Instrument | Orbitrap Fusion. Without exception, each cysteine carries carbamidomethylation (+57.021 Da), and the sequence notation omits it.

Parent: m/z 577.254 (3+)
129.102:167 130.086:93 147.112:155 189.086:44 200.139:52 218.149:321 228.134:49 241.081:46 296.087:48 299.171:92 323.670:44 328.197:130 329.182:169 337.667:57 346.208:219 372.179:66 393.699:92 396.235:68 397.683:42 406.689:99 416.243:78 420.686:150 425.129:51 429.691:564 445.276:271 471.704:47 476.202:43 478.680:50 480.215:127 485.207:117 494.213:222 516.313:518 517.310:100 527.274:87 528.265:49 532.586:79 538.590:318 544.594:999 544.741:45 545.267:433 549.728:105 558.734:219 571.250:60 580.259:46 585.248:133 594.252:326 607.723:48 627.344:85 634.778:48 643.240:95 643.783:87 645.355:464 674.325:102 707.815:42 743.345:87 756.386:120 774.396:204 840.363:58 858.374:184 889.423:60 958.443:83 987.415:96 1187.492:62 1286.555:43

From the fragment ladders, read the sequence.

The neutral mass is 1728.740 Da for the 3+ precursor at m/z 577.254.

With water plus a proton (19.018) as the starting point, the y ladder from the C-terminus reads:
y1 147.112: +128.094 = K
y2 218.149: +71.037 = A
y3 346.208: +128.059 = Q
y4 445.276: +99.068 = V
y5 516.313: +71.037 = A
y6 645.355: +129.042 = E
y7 774.396: +129.041 = E
y8 889.423: +115.027 = D
Delta (MH+ - last y): 840.32 = a gap, left open

b ladder as read from the N-terminus, with a proton (1.007) as the base:
b 416.243: +415.236 = a gap, left open
b 674.325: +258.082 = a gap consistent with E + E

Joining the ladders at b 674.325 and y 889.423: 167.01 = S(+79.97)

That gives [gap 415.236][gap 258.082]S(ph)DEEAVQAK; these steps do not settle the rest.

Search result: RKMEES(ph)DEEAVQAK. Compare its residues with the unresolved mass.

415.236: RKM, 415.237 by calculation
258.082: EE, 258.085 by calculation
Calculated mass 1728.739 Da; observed 1728.740 Da.

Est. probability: 99%
Peak assignments: [(544.594, "p-H3PO4+++"), (429.691, "b7-H3PO4++"), (516.313, "y5"), (645.355, "y6"), (594.252, "b10-H3PO4++"), (218.149, "y2"), (445.276, "y4"), (494.213, "b8-H3PO4++"), (346.208, "y3"), (558.734, "b9-H3PO4++"), (774.396, "y7"), (858.374, "b7-H3PO4"), (329.182, "y3-NH3"), (129.102, "y1-H2O"), (147.112, "y1"), (328.197, "y3-H2O"), (756.386, "y7-H2O"), (674.325, "b5"), (517.310, "y5 13C"), (987.415, "b8-H3PO4"), (643.240, "b10++"), (130.086, "y1-NH3"), (299.171, "int. AVQ"), (643.783, "b11-H3PO4++"), (743.345, "b6-H3PO4"), (527.274, "b4-H2O"), (627.344, "y6-H2O"), (958.443, "y9-H3PO4"), (416.243, "b3"), (372.179, "b6-H3PO4++"), (1187.492, "b10-H3PO4"), (571.250, "p-H2O+++"), (889.423, "y8"), (337.667, "b5++"), (200.139, "y2-H2O"), (478.680, "b7++"), (228.134, "int. VQ"), (607.723, "b9++"), (1286.555, "b11-H3PO4"), (707.815, "b12-H3PO4++")]